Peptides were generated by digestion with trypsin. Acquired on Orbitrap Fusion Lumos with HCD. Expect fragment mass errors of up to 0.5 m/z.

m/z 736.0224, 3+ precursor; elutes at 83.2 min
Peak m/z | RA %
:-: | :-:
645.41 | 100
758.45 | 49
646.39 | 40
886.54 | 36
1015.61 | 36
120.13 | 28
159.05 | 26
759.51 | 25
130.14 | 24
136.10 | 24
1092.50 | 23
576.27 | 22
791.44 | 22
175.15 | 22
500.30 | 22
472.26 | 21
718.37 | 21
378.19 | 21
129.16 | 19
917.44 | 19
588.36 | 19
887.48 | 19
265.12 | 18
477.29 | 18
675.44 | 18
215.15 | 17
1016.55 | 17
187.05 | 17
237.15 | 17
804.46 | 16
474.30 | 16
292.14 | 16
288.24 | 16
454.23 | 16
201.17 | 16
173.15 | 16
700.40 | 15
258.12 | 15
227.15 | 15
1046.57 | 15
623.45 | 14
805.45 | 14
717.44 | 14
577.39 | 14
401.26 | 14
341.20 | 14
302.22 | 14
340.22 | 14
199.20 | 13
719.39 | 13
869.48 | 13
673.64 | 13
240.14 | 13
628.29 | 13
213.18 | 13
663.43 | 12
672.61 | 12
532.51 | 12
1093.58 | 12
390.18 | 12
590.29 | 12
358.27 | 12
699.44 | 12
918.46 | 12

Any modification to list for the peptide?
Modifications to report: none.

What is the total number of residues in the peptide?
18 amino acid residues.

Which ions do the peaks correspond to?
175.15,y1 +R
288.24,y2 +L
474.30,y3 +W
588.36,y4 +N
645.41,y5 +G
758.45,y6 +L
886.54,y7 +Q
1015.61,y8 +E
401.26,b4
500.30,b5 +V
663.43,b6 +Y
791.44,b7 +Q
1092.50,b9 +WD
869.48,y7-17
258.12,a3
472.26,a5
136.10,Imm-Y
159.05,Imm-W
646.39,y5 13C
759.51,y6 13C
887.48,y7 13C
1093.58,b9 13C

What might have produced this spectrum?
LGDDVYQWDVEQLGNWLR
Conf.: confident, 99%

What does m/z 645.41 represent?
Peak m/z 645.41 -> y5: the last 5 residues (GNWLR), charge 1+.

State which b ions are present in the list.
b4, b5, b6, b7 and b9.

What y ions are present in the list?
y1, y2, y3, y4, y5, y6, y7 and y8.